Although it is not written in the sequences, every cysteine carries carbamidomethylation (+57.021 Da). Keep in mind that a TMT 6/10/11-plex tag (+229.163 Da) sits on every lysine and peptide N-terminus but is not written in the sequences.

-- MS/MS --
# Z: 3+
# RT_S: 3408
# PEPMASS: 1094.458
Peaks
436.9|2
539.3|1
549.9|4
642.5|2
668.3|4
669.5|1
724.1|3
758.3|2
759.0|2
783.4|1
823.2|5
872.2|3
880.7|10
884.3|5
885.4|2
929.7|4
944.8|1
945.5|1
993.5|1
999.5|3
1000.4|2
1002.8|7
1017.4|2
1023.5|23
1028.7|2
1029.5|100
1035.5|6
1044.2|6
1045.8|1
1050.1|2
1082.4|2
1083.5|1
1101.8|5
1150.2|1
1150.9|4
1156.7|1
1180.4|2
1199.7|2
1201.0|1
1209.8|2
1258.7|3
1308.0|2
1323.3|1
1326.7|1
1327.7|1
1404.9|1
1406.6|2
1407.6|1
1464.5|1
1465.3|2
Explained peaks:
y3 +EYK: 668.3
y5 +TD: 884.3
y6 +D: 999.5
b7++: 436.9
b9++ +PE: 549.9
b11++ +GQ: 642.5
b12++ +Y: 724.1
b15++ +S[Phospho]ED: 929.7
b13-H3PO4++: 758.3
b14-H3PO4++: 823.2
b15-H3PO4++: 880.7
b17-H3PO4++: 1002.8
b19-H3PO4++: 1150.9
b21-H3PO4++: 1258.7
y3 isotope: 669.5
y5 isotope: 885.4
y6 isotope: 1000.4
Likeliest peptide: GLMAGGRPEGQYS[Phospho]EDEDT[Phospho]DTDEYK, good
Mods: phosphorylation on S13 and phosphorylation on T18
Elemental formula: C125[13C]8H205N31[15N]2O57P2S
Theoretical neutral mass: 3280.3562 Da
Share of listed intensity explained: 26%
From protein: Chaperone Ric-8A (RIC8A, Q9NPQ8)
Neutral mass: 3280.352 Da

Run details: This one is from Homo sapiens. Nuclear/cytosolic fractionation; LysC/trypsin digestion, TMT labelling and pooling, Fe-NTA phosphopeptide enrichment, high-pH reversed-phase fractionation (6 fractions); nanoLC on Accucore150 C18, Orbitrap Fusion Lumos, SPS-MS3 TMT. Sample details: strain: HEK293T; material: cells; extract: phosphopeptide enrichment (Fe-NTA); fraction: 3. The sample was digested using trypsin. Instrument: Orbitrap Fusion Lumos, CID. MS2 resolution: low (0.5 m/z tolerance).